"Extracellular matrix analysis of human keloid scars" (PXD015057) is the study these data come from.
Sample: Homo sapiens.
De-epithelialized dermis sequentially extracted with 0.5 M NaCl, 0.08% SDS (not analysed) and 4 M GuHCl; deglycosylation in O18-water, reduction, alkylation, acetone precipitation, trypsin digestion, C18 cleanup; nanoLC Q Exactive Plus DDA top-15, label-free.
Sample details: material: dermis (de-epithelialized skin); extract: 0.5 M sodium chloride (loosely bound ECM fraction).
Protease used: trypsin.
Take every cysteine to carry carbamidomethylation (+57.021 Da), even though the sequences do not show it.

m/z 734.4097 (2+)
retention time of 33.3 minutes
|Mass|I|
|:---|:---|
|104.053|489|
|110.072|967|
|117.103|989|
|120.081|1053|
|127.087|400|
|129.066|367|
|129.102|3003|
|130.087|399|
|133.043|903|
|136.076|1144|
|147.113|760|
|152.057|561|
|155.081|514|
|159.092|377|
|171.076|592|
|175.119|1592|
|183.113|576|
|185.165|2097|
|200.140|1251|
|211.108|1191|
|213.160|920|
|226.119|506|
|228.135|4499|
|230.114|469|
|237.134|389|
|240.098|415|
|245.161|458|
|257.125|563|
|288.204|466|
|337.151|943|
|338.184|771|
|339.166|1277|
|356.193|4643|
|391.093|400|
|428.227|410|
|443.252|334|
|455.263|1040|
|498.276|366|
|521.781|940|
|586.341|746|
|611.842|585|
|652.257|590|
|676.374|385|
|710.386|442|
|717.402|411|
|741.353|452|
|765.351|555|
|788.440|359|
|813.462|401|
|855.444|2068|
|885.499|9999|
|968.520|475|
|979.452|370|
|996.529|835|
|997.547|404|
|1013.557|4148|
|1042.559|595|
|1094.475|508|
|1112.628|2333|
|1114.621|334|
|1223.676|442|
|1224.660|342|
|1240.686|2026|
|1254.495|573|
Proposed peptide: VQQVQPAMQAVIR (99%)
Precursor error: +1.4 ppm
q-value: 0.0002
Marked peaks: y8 885.499 | b3 356.193 | b2 228.135 | y9 1013.557 | y10 1112.628 | internal VI-CO 185.165 | y11 1240.686 | y1 175.119 | b3-NH3 339.166 | a2 200.140 | b2-NH3 211.108 | b4 455.263 | internal VI 213.160 | y9-NH3 996.529 | b3-H2O 338.184 | internal QQ 257.125 | internal QP 226.119 | Imm-M 104.053 | y2 288.204 | y6 717.402 | y7 788.440 | y8(2+) 443.252